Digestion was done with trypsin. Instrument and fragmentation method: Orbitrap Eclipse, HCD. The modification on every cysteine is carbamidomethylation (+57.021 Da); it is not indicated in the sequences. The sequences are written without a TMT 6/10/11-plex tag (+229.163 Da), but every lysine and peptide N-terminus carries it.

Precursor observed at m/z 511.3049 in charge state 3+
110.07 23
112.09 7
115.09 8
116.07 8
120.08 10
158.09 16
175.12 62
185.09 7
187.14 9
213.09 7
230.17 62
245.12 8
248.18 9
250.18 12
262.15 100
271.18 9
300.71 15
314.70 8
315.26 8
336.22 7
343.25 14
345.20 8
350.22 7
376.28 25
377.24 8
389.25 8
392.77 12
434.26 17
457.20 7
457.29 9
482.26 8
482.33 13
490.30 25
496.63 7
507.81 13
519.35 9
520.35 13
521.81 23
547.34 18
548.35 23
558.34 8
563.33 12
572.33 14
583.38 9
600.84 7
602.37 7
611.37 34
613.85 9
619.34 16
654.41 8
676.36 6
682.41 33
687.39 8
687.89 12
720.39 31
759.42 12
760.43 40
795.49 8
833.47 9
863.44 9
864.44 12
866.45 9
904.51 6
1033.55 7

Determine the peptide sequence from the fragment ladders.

Since the precursor at m/z 511.3049 has charge 3+, its neutral mass is 1530.893 Da.

Beginning at water plus a proton (19.018), read the y ions from the C-terminus:
y1 175.12: +156.10 = R
y3 389.25: +214.13 = a gap that fits L/I + T (order open)
y4 490.30: +101.05 = T
y5 619.34: +129.04 = E
y6 720.39: +101.05 = T
y7 833.47: +113.08 = L/I
y8 904.51: +71.04 = A
y9 1033.55: +129.04 = E
What is left from the last y ion to MH+: 498.35 = a gap that fits L/I + R, after taking off the terminal +229.16 (order open)

Combined: <gap 498.35>EALTET<gap 214.13>R. These steps give only the mass of each gap. Leu and Ile weigh the same, so both are written L.

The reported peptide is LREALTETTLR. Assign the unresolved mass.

The gap of 498.35 is (+229.16)-LR, calculated 498.348.
The gap of 214.13 is TL, calculated 214.132.
Total: 1530.893 Da calculated, 1530.893 Da from the precursor.

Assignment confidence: 99%
Explained peaks:
whole tag: 230.17
y1: 175.12
b3-NH3: 611.37
b4-NH3: 682.41
y6: 720.39
y4: 490.30
b7^2+: 521.81
y1-NH3: 158.09
y5: 619.34
b1: 343.25
b8^2+: 572.33
b2-NH3: 482.33
b8-H2O^2+: 563.33
b2^2+: 250.18
y2-NH3: 271.18
y7: 833.47
b9-H2O^2+: 613.85
b6^2+: 457.29
a1: 315.26
b5-NH3: 795.49
y3: 389.25
b3^2+: 314.70
b4^2+: 350.22
y9: 1033.55
imm. R-NH3: 112.09
y8: 904.51